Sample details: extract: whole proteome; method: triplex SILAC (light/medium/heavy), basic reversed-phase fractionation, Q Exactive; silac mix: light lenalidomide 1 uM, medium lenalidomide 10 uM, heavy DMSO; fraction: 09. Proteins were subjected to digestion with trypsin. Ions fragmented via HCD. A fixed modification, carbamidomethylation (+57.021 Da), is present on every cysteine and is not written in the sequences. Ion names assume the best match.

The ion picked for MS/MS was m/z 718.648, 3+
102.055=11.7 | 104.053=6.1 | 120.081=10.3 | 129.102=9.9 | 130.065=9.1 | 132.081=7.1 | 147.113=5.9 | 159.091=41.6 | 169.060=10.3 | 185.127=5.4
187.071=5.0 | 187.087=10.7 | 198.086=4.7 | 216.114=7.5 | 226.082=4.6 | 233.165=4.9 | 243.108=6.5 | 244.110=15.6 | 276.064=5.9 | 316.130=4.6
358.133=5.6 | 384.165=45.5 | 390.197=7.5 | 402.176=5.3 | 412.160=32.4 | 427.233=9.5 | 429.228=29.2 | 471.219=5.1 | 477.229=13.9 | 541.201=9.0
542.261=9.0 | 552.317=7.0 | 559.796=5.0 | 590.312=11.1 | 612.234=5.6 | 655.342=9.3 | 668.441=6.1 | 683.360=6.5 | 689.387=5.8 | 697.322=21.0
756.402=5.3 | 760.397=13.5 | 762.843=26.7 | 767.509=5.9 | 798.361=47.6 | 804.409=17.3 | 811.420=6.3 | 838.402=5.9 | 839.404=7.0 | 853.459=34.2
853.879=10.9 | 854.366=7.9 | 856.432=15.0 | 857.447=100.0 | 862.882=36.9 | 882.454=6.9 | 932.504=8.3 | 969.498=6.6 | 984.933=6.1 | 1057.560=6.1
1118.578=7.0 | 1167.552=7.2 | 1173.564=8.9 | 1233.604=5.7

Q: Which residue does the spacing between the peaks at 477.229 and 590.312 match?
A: The difference is 113.083, which corresponds to leucine or isoleucine (L/I), residue mass 113.084.

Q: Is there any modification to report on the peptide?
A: The answer is no.

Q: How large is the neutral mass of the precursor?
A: It comes to 2152.922 Da, via (m/z − 1.00728) × 3.

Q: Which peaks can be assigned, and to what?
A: y1 +K at 147.113; y4 +GGE at 390.197; y5 +S at 477.229; y6 +L at 590.312; y7 +V at 689.387; y8 +D at 804.409; y9 +K at 932.504; y10 +W at 1118.578; y10++ at 559.796; y11 +D at 1233.604; y12++ +C at 697.322; y13++ +M at 762.843; y14++ +A at 798.361; y15++ +E at 862.882; b2 +EG at 187.071; y1-H2O at 129.102; y4-NH3++ at 187.087; y15-H2O++ at 853.879; y15-NH3++ at 854.366; b2-H2O at 169.060; b3-H2O at 226.082; b4-H2O at 412.160; b5-H2O at 541.201; b6-H2O at 612.234; a1 at 102.055; internal GW-CO at 216.114; internal GW at 244.110; internal CD at 276.064; internal WE at 316.130; M immonium at 104.053; W immonium at 159.091

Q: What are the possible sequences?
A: EGGWEAMCDWKDVLSGGEK
Confidence: confident
Competing matches: none found

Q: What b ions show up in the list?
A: b2.

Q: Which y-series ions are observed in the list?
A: y1, y4, y5, y6, y7, y8, y9, y10, y11, y12, y13, y14 and y15.

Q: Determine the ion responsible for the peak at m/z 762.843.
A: m/z 762.843: y13++, the last 13 residues (MCDWKDVLSGGEK), charge 2+.

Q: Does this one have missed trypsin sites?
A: 1, namely after K11.